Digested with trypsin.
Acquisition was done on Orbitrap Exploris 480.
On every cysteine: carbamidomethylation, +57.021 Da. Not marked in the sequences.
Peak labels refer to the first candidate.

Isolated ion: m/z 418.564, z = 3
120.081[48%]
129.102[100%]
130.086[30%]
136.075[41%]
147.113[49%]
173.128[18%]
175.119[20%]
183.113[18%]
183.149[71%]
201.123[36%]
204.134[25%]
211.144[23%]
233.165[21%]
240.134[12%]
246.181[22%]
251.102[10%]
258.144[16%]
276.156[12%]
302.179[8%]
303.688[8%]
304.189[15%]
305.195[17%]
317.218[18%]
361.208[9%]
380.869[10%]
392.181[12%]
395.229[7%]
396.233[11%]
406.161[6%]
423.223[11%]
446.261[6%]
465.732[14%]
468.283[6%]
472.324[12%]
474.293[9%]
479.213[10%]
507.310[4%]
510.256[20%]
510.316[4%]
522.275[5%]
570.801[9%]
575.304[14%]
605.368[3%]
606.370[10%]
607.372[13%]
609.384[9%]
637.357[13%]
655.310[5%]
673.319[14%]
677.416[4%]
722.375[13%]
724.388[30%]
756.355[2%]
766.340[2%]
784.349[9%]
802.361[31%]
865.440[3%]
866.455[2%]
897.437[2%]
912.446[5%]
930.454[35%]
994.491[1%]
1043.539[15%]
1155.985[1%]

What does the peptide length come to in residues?
Residues: 10.

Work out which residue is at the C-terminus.
Lysine (K)

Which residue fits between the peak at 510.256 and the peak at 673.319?
The two peaks differ by 163.063; this matches tyrosine (Y), residue mass 163.063.

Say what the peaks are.
y1 +K: 147.113
y2 +E: 276.156
y3 +F: 423.223
y4 +S: 510.256
y5 +Y: 673.319
y6 +E: 802.361
y7 +K: 930.454
y7²⁺: 465.732
y8 +L: 1043.539
y8²⁺: 522.275
y9²⁺ +P: 570.801
y9³⁺: 380.869
b2 +IP: 211.144
y1-H2O: 129.102
y1-NH3: 130.086
y2-H2O: 258.144
y5-H2O: 655.310
y6-H2O: 784.349
y7-H2O: 912.446
a2: 183.149
int. YS: 251.102
int. PLKE: 468.283
imm F: 120.081
imm Y: 136.075

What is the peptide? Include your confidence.
IPLKEYSFEK
Chance of being right: 99%
Competing matches: nothing close